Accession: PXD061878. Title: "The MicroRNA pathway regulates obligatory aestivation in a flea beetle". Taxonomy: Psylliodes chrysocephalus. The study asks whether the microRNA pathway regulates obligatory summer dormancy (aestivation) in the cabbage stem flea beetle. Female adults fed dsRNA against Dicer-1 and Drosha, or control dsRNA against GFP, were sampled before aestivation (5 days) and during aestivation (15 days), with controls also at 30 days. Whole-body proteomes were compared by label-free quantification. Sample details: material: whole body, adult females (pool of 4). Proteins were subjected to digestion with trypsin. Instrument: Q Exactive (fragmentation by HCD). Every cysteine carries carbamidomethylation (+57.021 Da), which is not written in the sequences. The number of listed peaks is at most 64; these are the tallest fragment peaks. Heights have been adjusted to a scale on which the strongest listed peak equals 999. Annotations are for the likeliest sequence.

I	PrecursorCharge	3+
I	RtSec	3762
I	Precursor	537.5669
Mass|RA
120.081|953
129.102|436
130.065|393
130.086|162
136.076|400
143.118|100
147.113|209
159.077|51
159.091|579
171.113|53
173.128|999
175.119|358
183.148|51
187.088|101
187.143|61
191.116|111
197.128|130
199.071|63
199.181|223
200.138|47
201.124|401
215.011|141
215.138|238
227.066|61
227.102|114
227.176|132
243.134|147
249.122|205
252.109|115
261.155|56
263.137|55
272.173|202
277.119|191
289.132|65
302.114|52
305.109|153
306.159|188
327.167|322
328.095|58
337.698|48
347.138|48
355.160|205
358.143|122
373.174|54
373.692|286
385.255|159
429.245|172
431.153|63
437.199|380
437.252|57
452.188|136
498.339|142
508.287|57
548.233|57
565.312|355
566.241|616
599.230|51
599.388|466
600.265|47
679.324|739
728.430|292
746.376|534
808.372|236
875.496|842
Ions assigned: y1 = 175.12, y2 = 306.16, y3 = 437.20, y4 = 566.24, y5 = 679.32, y6 = 808.37, b4 = 373.17, y2-NH3 = 289.13, y4-H2O = 548.23, b2-H2O = 199.07, b4-H2O = 355.16, b6-H2O = 599.23, internal EDW = 431.15, Imm-W = 159.09
Peptide matches: {"ESGVEDWELEMMR": "almost certain"}
Modified residues: none
Cleavages seen: 7 of 12
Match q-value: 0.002
Protein match: Uncharacterized protein (PSYICH_LOCUS10826, A0A9P0CZT8)
Neutral mass: 1609.679 Da